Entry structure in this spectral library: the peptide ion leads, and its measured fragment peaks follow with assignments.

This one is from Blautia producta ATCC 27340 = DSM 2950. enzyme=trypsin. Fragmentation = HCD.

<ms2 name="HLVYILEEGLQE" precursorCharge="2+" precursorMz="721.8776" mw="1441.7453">
<peakList>
  <pt mz="101.071" intensity="10" label="imm Q"/>
  <pt mz="102.055" intensity="24" label="imm E"/>
  <pt mz="110.071" intensity="9" label="imm H"/>
  <pt mz="129.102" intensity="8"/>
  <pt mz="130.049" intensity="9" label="y1-H2O"/>
  <pt mz="136.075" intensity="26" label="imm Y"/>
  <pt mz="143.117" intensity="8" label="int. GL-CO"/>
  <pt mz="148.060" intensity="10" label="y1"/>
  <pt mz="171.112" intensity="10" label="int. GL"/>
  <pt mz="173.128" intensity="9"/>
  <pt mz="181.096" intensity="8"/>
  <pt mz="186.123" intensity="10"/>
  <pt mz="201.123" intensity="14"/>
  <pt mz="213.086" intensity="10"/>
  <pt mz="229.117" intensity="6"/>
  <pt mz="230.111" intensity="15"/>
  <pt mz="231.096" intensity="100"/>
  <pt mz="235.143" intensity="19" label="int. VY-CO"/>
  <pt mz="241.080" intensity="15"/>
  <pt mz="242.149" intensity="6" label="int. LQ"/>
  <pt mz="244.129" intensity="10"/>
  <pt mz="251.149" intensity="14" label="b2"/>
  <pt mz="258.106" intensity="32" label="y2-H2O"/>
  <pt mz="259.090" intensity="30" label="y2-NH3"/>
  <pt mz="263.138" intensity="8" label="int. VY"/>
  <pt mz="276.117" intensity="17" label="y2"/>
  <pt mz="284.123" intensity="9"/>
  <pt mz="332.208" intensity="8" label="b3-H2O"/>
  <pt mz="350.217" intensity="9" label="b3"/>
  <pt mz="513.280" intensity="15" label="b4"/>
  <pt mz="598.366" intensity="7" label="a5"/>
  <pt mz="626.364" intensity="25" label="b5"/>
  <pt mz="739.445" intensity="25" label="b6"/>
  <pt mz="829.464" intensity="10"/>
  <pt mz="868.488" intensity="17" label="b7"/>
  <pt mz="902.364" intensity="6"/>
  <pt mz="997.517" intensity="6"/>
  <pt mz="1054.556" intensity="33" label="b9"/>
  <pt mz="1072.577" intensity="11"/>
  <pt mz="1167.628" intensity="6" label="b10"/>
</peakList>
</ms2>
Match probability: 0.99

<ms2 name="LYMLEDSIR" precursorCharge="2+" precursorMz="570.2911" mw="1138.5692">
<peakList>
  <pt mz="102.054" intensity="15" label="imm E"/>
  <pt mz="104.052" intensity="9" label="imm M"/>
  <pt mz="110.071" intensity="7"/>
  <pt mz="116.070" intensity="7"/>
  <pt mz="120.080" intensity="8"/>
  <pt mz="129.101" intensity="18"/>
  <pt mz="130.049" intensity="11"/>
  <pt mz="130.085" intensity="7"/>
  <pt mz="136.075" intensity="68" label="imm Y"/>
  <pt mz="147.075" intensity="9"/>
  <pt mz="147.112" intensity="8"/>
  <pt mz="171.112" intensity="5"/>
  <pt mz="173.127" intensity="9" label="int. SI-CO"/>
  <pt mz="175.118" intensity="11" label="y1"/>
  <pt mz="185.163" intensity="5"/>
  <pt mz="197.127" intensity="5"/>
  <pt mz="199.070" intensity="6"/>
  <pt mz="201.085" intensity="4"/>
  <pt mz="201.121" intensity="13" label="int. SI"/>
  <pt mz="203.101" intensity="13"/>
  <pt mz="213.085" intensity="7"/>
  <pt mz="215.136" intensity="4" label="int. LE-CO"/>
  <pt mz="217.135" intensity="11"/>
  <pt mz="226.116" intensity="6"/>
  <pt mz="229.117" intensity="5"/>
  <pt mz="230.112" intensity="11"/>
  <pt mz="231.095" intensity="42"/>
  <pt mz="243.131" intensity="5" label="int. LE"/>
  <pt mz="244.128" intensity="6"/>
  <pt mz="249.158" intensity="55" label="a2"/>
  <pt mz="277.152" intensity="34" label="b2"/>
  <pt mz="284.123" intensity="7"/>
  <pt mz="375.233" intensity="17" label="y3"/>
  <pt mz="490.258" intensity="12" label="y4"/>
  <pt mz="619.297" intensity="28" label="y5"/>
  <pt mz="680.394" intensity="5"/>
  <pt mz="732.382" intensity="46" label="y6"/>
  <pt mz="809.479" intensity="5"/>
  <pt mz="863.421" intensity="100" label="y7"/>
  <pt mz="1026.482" intensity="22" label="y8"/>
</peakList>
</ms2>
Match probability: 0.99

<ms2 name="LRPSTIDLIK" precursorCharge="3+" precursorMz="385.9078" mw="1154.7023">
<peakList>
  <pt mz="102.091" intensity="26"/>
  <pt mz="120.080" intensity="13"/>
  <pt mz="123.116" intensity="19"/>
  <pt mz="129.101" intensity="39" label="y1-H2O"/>
  <pt mz="130.086" intensity="22" label="y1-NH3"/>
  <pt mz="136.075" intensity="14"/>
  <pt mz="143.117" intensity="14"/>
  <pt mz="147.112" intensity="49" label="y1"/>
  <pt mz="175.118" intensity="44" label="b3-H2O++"/>
  <pt mz="185.164" intensity="82"/>
  <pt mz="187.070" intensity="10"/>
  <pt mz="193.096" intensity="13"/>
  <pt mz="201.122" intensity="14"/>
  <pt mz="202.106" intensity="18"/>
  <pt mz="213.158" intensity="26"/>
  <pt mz="215.138" intensity="14"/>
  <pt mz="225.042" intensity="12"/>
  <pt mz="229.117" intensity="15"/>
  <pt mz="234.177" intensity="45"/>
  <pt mz="243.133" intensity="14"/>
  <pt mz="246.180" intensity="14"/>
  <pt mz="253.164" intensity="21" label="b2-NH3"/>
  <pt mz="260.196" intensity="13" label="y2"/>
  <pt mz="270.190" intensity="14" label="b2"/>
  <pt mz="302.196" intensity="25"/>
  <pt mz="314.170" intensity="17"/>
  <pt mz="317.218" intensity="17"/>
  <pt mz="342.200" intensity="15" label="int. IDL"/>
  <pt mz="368.155" intensity="17"/>
  <pt mz="430.299" intensity="16"/>
  <pt mz="436.265" intensity="10" label="b4-H2O"/>
  <pt mz="488.304" intensity="34" label="y4"/>
  <pt mz="511.295" intensity="10"/>
  <pt mz="527.328" intensity="20" label="a5"/>
  <pt mz="537.312" intensity="17" label="b5-H2O"/>
  <pt mz="541.332" intensity="17"/>
  <pt mz="555.320" intensity="33" label="b5"/>
  <pt mz="559.343" intensity="100"/>
  <pt mz="601.387" intensity="14" label="y5"/>
  <pt mz="672.426" intensity="64"/>
</peakList>
</ms2>
Match probability: 0.99

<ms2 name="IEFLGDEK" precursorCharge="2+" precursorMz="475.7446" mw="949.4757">
<peakList>
  <pt mz="102.054" intensity="36" label="imm E"/>
  <pt mz="110.071" intensity="22"/>
  <pt mz="116.070" intensity="23"/>
  <pt mz="120.080" intensity="66" label="imm F"/>
  <pt mz="129.101" intensity="61" label="y1-H2O"/>
  <pt mz="130.049" intensity="18"/>
  <pt mz="130.085" intensity="38" label="y1-NH3"/>
  <pt mz="136.074" intensity="20"/>
  <pt mz="143.117" intensity="9"/>
  <pt mz="147.112" intensity="59" label="y1"/>
  <pt mz="148.059" intensity="17"/>
  <pt mz="173.127" intensity="14"/>
  <pt mz="175.117" intensity="12"/>
  <pt mz="183.147" intensity="9"/>
  <pt mz="187.105" intensity="11"/>
  <pt mz="191.116" intensity="13"/>
  <pt mz="197.127" intensity="9"/>
  <pt mz="201.121" intensity="30"/>
  <pt mz="215.137" intensity="82" label="a2"/>
  <pt mz="217.081" intensity="20" label="int. DE-CO"/>
  <pt mz="219.111" intensity="18"/>
  <pt mz="229.116" intensity="11"/>
  <pt mz="233.163" intensity="16" label="int. FL-CO"/>
  <pt mz="243.132" intensity="61" label="b2"/>
  <pt mz="244.130" intensity="9"/>
  <pt mz="245.076" intensity="9" label="int. DE"/>
  <pt mz="258.142" intensity="29" label="y2-H2O"/>
  <pt mz="260.195" intensity="26"/>
  <pt mz="261.157" intensity="14" label="int. FL"/>
  <pt mz="276.153" intensity="37" label="y2"/>
  <pt mz="312.154" intensity="22"/>
  <pt mz="361.240" intensity="17"/>
  <pt mz="448.200" intensity="51" label="y4"/>
  <pt mz="458.260" intensity="26"/>
  <pt mz="459.241" intensity="14"/>
  <pt mz="561.286" intensity="28" label="y5"/>
  <pt mz="604.323" intensity="10"/>
  <pt mz="708.348" intensity="100" label="y6"/>
  <pt mz="819.379" intensity="18" label="y7-H2O"/>
  <pt mz="837.394" intensity="41" label="y7"/>
</peakList>
</ms2>
Match probability: 0.99

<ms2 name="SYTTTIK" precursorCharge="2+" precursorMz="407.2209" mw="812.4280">
<peakList>
  <pt mz="102.055" intensity="7"/>
  <pt mz="110.071" intensity="7"/>
  <pt mz="120.080" intensity="5"/>
  <pt mz="129.102" intensity="28" label="y1-H2O"/>
  <pt mz="130.049" intensity="3"/>
  <pt mz="130.064" intensity="7"/>
  <pt mz="130.086" intensity="22" label="y1-NH3"/>
  <pt mz="136.075" intensity="27" label="imm Y"/>
  <pt mz="147.112" intensity="30" label="y1"/>
  <pt mz="157.074" intensity="5"/>
  <pt mz="158.059" intensity="4"/>
  <pt mz="159.091" intensity="7"/>
  <pt mz="160.074" intensity="4"/>
  <pt mz="170.059" intensity="5"/>
  <pt mz="173.128" intensity="7"/>
  <pt mz="175.086" intensity="9"/>
  <pt mz="178.085" intensity="12"/>
  <pt mz="185.091" intensity="7"/>
  <pt mz="187.143" intensity="5"/>
  <pt mz="223.106" intensity="100" label="a2"/>
  <pt mz="240.132" intensity="5"/>
  <pt mz="251.102" intensity="8" label="b2"/>
  <pt mz="258.144" intensity="10"/>
  <pt mz="260.196" intensity="10" label="y2"/>
  <pt mz="268.128" intensity="4"/>
  <pt mz="286.138" intensity="17" label="int. TTT-H2O"/>
  <pt mz="304.147" intensity="6" label="int. TTT"/>
  <pt mz="315.111" intensity="8"/>
  <pt mz="361.243" intensity="8" label="y3"/>
  <pt mz="445.206" intensity="4"/>
  <pt mz="447.182" intensity="4"/>
  <pt mz="462.234" intensity="6"/>
  <pt mz="462.292" intensity="6" label="y4"/>
  <pt mz="527.315" intensity="3"/>
  <pt mz="545.331" intensity="4" label="y5-H2O"/>
  <pt mz="563.339" intensity="46" label="y5"/>
  <pt mz="573.321" intensity="4"/>
  <pt mz="708.386" intensity="4" label="y6-H2O"/>
  <pt mz="726.400" intensity="5" label="y6"/>
  <pt mz="746.307" intensity="3"/>
</peakList>
</ms2>
Match probability: 0.99

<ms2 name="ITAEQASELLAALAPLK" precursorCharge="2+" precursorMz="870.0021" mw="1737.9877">
<peakList>
  <pt mz="101.070" intensity="12" label="imm Q"/>
  <pt mz="102.054" intensity="12" label="imm E"/>
  <pt mz="147.112" intensity="19" label="y1"/>
  <pt mz="173.091" intensity="21" label="int. TA"/>
  <pt mz="187.143" intensity="24" label="a2"/>
  <pt mz="197.127" intensity="36" label="b2-H2O"/>
  <pt mz="201.085" intensity="22" label="int. AE"/>
  <pt mz="215.138" intensity="34" label="b2"/>
  <pt mz="230.112" intensity="79" label="int. EQ-CO"/>
  <pt mz="231.095" intensity="21"/>
  <pt mz="244.127" intensity="12"/>
  <pt mz="258.106" intensity="12" label="int. EQ"/>
  <pt mz="268.163" intensity="41" label="b3-H2O"/>
  <pt mz="284.122" intensity="11" label="int. TAE-H2O"/>
  <pt mz="302.132" intensity="20" label="int. TAE"/>
  <pt mz="329.143" intensity="22" label="int. AEQ"/>
  <pt mz="357.247" intensity="97" label="y3"/>
  <pt mz="387.221" intensity="11" label="a4"/>
  <pt mz="397.204" intensity="11" label="b4-H2O"/>
  <pt mz="415.214" intensity="18" label="b4"/>
  <pt mz="428.284" intensity="50" label="y4"/>
  <pt mz="430.190" intensity="21" label="int. TAEQ"/>
  <pt mz="501.228" intensity="17"/>
  <pt mz="541.368" intensity="19" label="y5"/>
  <pt mz="543.276" intensity="11" label="b5"/>
  <pt mz="612.403" intensity="29" label="y6"/>
  <pt mz="614.314" intensity="13" label="b6"/>
  <pt mz="656.358" intensity="12"/>
  <pt mz="683.440" intensity="48" label="y7"/>
  <pt mz="769.441" intensity="12"/>
  <pt mz="796.523" intensity="43" label="y8"/>
  <pt mz="909.606" intensity="35" label="y9"/>
  <pt mz="1038.653" intensity="30" label="y10"/>
  <pt mz="1125.679" intensity="100" label="y11"/>
  <pt mz="1196.712" intensity="82" label="y12"/>
  <pt mz="1307.751" intensity="15" label="y13-NH3"/>
  <pt mz="1324.771" intensity="36" label="y13"/>
  <pt mz="1453.822" intensity="17" label="y14"/>
  <pt mz="1524.864" intensity="14" label="y15"/>
  <pt mz="1525.843" intensity="11"/>
</peakList>
</ms2>
Match probability: 0.99